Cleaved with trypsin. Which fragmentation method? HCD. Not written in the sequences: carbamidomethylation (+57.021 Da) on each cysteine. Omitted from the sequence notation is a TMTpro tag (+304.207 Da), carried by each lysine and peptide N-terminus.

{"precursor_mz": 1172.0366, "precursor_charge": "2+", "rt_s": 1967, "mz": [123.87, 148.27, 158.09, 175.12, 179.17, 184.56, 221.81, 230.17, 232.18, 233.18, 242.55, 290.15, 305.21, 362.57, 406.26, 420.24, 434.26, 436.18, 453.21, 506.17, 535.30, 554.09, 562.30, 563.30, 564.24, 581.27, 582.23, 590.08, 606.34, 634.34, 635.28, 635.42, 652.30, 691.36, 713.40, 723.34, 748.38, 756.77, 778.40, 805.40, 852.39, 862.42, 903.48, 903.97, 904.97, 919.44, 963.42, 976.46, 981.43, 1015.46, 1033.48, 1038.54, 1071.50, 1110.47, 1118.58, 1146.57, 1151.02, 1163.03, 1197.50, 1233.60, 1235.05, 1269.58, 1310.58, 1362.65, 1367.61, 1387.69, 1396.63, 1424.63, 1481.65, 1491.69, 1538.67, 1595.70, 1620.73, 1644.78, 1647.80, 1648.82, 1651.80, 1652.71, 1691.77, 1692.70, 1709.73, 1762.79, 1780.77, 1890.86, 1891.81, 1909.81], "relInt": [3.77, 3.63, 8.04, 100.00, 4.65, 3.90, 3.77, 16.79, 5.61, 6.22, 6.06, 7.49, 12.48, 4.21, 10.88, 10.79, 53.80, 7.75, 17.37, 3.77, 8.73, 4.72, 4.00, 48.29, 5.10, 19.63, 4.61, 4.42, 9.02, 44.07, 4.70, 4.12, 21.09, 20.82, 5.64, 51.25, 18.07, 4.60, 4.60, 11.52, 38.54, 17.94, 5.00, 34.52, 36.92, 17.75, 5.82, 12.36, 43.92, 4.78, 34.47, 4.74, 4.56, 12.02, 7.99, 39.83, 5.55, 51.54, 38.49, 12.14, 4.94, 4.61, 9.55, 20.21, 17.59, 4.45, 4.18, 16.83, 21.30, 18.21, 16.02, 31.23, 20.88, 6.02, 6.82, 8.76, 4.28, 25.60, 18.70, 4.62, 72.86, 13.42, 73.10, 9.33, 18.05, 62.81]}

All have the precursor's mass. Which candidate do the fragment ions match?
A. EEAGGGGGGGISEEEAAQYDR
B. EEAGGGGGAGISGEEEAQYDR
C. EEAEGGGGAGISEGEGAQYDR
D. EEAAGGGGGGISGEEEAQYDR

(A)
Matches (b and y ions) = 38 for A, 24 for B, 14 for C and 14 for D.

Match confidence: high, 99%
Interpreted peaks:
* 158.09 = y1-NH3+
* 175.12 = y1+
* 290.15 = y2+
* 305.21 = tag ion
* 406.26 = a1+
* 434.26 = b1+
* 436.18 = y3-NH3+
* 453.21 = y3+
* 535.30 = a2+
* 563.30 = b2+
* 564.24 = y4-NH3+
* 581.27 = y4+
* 606.34 = a3+
* 634.34 = b3+
* 635.28 = y5-NH3+
* 652.30 = y5+
* 691.36 = b4+
* 723.34 = y6+
* 748.38 = b5+
* 805.40 = b6+
* 852.39 = y7+
* 862.42 = b7+
* 919.44 = b8+
* 963.42 = y8-H2O+
* 976.46 = b9+
* 981.43 = y8+
* 1033.48 = b10+
* 1110.47 = y9+
* 1118.58 = a11+
* 1146.57 = b11+
* 1163.03 = precursor-H2O++
* 1197.50 = y10+
* 1233.60 = b12+
* 1310.58 = y11+
* 1362.65 = b13+
* 1367.61 = y12+
* 1424.63 = y13+
* 1481.65 = y14+
* 1491.69 = b14+
* 1538.67 = y15+
* 1595.70 = y16+
* 1620.73 = b15+
* 1652.71 = y17+
* 1691.77 = b16+
* 1692.70 = y18-NH3+
* 1709.73 = y18+
* 1762.79 = b17+
* 1780.77 = y19+
* 1890.86 = b18+
* 1891.81 = y20-H2O+
* 1909.81 = y20+